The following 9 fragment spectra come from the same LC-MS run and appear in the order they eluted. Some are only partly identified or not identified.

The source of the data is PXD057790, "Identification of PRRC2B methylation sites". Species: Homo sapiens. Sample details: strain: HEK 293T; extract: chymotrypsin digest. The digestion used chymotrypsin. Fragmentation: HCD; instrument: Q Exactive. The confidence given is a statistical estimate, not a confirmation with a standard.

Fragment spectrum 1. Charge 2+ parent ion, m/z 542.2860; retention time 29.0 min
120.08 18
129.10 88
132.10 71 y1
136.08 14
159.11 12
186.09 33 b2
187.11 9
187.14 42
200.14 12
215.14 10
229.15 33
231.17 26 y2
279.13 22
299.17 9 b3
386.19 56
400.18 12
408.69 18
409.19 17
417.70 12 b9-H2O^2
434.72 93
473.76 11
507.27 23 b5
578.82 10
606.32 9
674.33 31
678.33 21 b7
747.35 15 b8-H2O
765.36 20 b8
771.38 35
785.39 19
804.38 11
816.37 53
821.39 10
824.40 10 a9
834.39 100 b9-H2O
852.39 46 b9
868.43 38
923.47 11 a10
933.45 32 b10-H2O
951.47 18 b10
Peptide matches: {"ANIAHGNSSVL selected as M+1": "99%"}
Bond coverage: 7 of 10

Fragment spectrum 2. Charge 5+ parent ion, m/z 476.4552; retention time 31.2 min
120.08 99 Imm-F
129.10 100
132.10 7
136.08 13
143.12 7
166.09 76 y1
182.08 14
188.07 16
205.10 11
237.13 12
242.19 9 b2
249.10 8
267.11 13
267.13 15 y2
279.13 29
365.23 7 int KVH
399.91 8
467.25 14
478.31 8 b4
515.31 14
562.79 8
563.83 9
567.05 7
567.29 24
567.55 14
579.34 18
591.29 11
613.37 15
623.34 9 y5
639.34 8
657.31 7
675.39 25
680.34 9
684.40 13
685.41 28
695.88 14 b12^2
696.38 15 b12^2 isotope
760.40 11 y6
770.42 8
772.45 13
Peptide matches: {"IKVHLDKAQQNN(deam)VEHKVETF": "50%", "IKVHLDKAQQN(deam)NVEHKVETF": "35%"}
These differ only in where the modification sits.

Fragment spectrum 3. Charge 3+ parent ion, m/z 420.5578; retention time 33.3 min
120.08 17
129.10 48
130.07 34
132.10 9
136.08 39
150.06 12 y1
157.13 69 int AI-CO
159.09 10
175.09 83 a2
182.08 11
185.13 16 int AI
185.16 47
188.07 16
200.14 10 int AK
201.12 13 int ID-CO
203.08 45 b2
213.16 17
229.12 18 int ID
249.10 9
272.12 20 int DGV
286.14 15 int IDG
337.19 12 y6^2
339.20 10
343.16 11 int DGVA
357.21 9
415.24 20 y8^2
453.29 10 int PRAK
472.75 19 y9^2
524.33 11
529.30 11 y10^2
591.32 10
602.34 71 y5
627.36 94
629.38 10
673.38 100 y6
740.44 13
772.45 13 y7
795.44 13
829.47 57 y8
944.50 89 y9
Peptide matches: {"MAIDGVAPRAKM": "99%"}
Precursor mass error: -0.8 ppm
Bond coverage: 7 of 11

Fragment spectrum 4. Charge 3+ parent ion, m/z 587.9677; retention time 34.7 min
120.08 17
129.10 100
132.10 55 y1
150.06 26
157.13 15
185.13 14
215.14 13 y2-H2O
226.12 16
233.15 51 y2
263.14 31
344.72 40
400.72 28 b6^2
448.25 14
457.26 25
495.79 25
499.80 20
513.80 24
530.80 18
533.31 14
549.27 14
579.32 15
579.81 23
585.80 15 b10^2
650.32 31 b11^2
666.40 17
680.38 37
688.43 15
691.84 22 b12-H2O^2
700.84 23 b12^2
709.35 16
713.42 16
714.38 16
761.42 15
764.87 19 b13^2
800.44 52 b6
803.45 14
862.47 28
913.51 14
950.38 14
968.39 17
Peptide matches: {"TWRKLDPGSEETQTL selected as M+1": "90%"}
Bond coverage: 6 of 14

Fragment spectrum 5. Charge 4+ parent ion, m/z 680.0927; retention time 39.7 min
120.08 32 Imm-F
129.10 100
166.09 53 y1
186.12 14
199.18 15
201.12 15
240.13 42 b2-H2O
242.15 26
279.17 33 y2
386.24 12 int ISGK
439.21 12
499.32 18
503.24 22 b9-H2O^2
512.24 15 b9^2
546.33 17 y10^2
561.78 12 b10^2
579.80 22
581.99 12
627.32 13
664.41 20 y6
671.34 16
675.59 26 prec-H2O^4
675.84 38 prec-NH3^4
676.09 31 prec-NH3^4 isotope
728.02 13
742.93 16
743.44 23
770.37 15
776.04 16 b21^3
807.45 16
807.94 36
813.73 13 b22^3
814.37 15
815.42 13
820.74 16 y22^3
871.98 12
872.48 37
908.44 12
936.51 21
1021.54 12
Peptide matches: {"EKHEDANKAVEEMN(deam)GKEISGKIIF": "80%"}

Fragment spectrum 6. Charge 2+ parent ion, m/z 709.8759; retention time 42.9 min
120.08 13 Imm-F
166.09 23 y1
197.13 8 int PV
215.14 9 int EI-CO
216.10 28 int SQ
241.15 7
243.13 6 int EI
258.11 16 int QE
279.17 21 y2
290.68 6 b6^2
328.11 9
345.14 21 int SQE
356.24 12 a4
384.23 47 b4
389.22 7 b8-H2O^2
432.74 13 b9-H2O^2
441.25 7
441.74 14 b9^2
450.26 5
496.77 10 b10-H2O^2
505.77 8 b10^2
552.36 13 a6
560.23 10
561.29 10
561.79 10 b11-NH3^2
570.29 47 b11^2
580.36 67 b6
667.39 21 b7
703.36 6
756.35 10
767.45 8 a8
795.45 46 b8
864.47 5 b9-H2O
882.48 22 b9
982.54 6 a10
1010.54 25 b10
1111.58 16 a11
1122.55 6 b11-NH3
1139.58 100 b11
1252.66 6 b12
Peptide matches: {"RGGLPVSQSQEIF selected as M+1": "99%"}
Bond coverage: 8 of 12

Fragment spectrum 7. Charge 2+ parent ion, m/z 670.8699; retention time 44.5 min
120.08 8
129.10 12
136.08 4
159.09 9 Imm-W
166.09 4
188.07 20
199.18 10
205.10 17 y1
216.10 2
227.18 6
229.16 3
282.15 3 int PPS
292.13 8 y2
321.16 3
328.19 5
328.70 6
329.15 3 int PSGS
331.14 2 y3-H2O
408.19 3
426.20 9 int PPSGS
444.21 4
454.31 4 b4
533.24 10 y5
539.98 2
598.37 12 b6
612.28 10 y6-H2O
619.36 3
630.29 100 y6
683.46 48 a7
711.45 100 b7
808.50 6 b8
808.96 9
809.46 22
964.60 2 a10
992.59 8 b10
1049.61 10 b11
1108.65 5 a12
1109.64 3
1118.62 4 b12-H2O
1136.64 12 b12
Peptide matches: {"RVVVSGLPPSGSW": "99%"}
Precursor mass error: +0.3 ppm
Bond coverage: 7 of 12

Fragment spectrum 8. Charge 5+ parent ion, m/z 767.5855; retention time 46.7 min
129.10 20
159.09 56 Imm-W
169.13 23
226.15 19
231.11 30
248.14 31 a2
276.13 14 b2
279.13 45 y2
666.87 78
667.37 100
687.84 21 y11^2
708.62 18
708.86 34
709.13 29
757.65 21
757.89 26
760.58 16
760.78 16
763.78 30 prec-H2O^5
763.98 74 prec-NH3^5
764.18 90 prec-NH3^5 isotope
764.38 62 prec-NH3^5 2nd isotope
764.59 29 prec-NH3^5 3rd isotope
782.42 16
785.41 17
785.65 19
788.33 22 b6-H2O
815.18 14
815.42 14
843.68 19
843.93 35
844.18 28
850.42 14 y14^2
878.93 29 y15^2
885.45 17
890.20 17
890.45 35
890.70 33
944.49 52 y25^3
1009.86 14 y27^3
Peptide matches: {"QFWDTQPVPKLGEVVNTHGPVEPDKDNIRQEPY selected as M+1": "60%"}

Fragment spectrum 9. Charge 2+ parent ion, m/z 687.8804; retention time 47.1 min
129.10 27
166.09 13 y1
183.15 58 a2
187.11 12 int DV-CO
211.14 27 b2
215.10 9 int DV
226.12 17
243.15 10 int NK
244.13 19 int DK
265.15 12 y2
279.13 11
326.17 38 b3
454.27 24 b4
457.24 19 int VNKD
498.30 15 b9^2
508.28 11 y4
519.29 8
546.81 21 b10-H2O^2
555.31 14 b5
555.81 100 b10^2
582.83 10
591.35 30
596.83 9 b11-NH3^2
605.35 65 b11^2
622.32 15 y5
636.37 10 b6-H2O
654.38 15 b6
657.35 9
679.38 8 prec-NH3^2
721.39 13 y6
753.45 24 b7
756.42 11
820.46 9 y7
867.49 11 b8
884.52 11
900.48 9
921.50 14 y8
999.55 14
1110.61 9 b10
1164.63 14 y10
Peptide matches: {"PLDKTVVNKDVF": "90%"}
Precursor mass error: -6.7 ppm
Bond coverage: 10 of 11